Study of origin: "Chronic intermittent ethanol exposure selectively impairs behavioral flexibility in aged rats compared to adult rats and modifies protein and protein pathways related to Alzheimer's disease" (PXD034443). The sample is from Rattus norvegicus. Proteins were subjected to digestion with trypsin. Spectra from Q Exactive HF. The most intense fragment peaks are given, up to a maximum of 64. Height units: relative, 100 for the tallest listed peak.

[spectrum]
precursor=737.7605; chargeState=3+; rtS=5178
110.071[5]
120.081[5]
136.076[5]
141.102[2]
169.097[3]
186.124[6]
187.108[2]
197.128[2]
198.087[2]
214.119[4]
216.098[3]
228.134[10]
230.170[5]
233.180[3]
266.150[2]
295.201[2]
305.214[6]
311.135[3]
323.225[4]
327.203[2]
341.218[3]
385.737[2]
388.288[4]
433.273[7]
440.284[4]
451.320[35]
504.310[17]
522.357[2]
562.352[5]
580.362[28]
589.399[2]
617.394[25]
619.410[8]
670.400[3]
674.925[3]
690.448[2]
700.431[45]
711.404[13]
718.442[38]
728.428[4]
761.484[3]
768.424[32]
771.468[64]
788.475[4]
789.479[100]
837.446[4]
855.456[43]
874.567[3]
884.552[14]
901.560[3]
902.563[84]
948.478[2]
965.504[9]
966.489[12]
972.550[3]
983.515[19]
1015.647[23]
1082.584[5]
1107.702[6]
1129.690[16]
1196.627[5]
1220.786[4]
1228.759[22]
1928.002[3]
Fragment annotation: 186.124 internal-NV-CO | 198.087 internal-QS-H2O | 214.119 internal-NV | 216.098 internal-QS | 228.134 internal-LN | 305.214 whole tag | 327.203 internal-LNV | 341.218 internal-LLN | 433.273 b1 | 440.284 internal-LLNV | 451.320 y1 | 504.310 b2 | 562.352 y2-H2O | 580.362 y2 | 589.399 a3 | 617.394 b3 | 690.448 a4 | 700.431 b4-H2O | 711.404 y3 | 718.442 b4 | 761.484 a5 | 768.424 y4 | 771.468 b5-H2O | 789.479 b5 | 837.446 y5-H2O | 855.456 y5 | 874.567 a6 | 884.552 b6-H2O | 902.563 b6 | 965.504 y6-H2O | 966.489 y6-NH3 | 983.515 y6 | 1015.647 b7 | 1082.584 y7 | 1129.690 b8 | 1196.627 y8 | 1228.759 b9
Leading candidate: [TMTpro]-QAITALLNVQSGMEK[TMTpro]
Certainty: very strong, 99%
Competing matches: none close
Modifications: a TMTpro tag on the N-terminus and a TMTpro tag on K15; Precursor error: +0.3 ppm; Protein's organism: Rattus norvegicus; Neutral mass: 2210.260 Da